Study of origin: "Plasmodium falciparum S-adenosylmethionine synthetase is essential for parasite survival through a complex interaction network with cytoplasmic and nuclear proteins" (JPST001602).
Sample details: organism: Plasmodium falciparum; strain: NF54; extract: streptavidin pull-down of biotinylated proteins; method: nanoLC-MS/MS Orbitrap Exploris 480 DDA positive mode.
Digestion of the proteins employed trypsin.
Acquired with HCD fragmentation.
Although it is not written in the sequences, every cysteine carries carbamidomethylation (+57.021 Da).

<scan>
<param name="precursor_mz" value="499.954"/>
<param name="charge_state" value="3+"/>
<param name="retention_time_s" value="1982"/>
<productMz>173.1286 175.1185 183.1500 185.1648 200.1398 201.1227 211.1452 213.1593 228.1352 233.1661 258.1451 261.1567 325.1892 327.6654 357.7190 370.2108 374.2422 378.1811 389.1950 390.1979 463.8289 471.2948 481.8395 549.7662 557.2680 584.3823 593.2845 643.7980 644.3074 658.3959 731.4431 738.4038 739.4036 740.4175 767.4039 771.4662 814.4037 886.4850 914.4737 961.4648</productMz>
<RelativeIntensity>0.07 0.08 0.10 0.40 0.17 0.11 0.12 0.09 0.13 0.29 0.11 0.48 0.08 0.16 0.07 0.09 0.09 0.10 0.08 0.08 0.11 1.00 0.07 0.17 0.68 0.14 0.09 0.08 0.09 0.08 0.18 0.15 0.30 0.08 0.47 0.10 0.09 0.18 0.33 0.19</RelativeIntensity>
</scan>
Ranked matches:
  LRDDGPLFIPLNK: confident, 99%
Modifications: none
Formula: C69H112N18O19
Monoisotopic mass: 1496.8351 Da
Share of listed intensity explained: 59%
Cleavages seen: 7 of 12
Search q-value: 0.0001
Observed mass: 1496.840 Da
Interpreted peaks: int(PL-CO) = 183.1500, int(LN-CO) = 200.1398, int(PL) = 211.1452, int(LN) = 228.1352, y2 = 261.1567, int(PLN) = 325.1892, b6 2+ = 327.6654, y6-NH3 2+ = 357.7190, y3 = 374.2422, y4 = 471.2948, b5 = 557.2680, y5 = 584.3823, y6 = 731.4431, b7 = 767.4039, a8 = 886.4850, b8 = 914.4737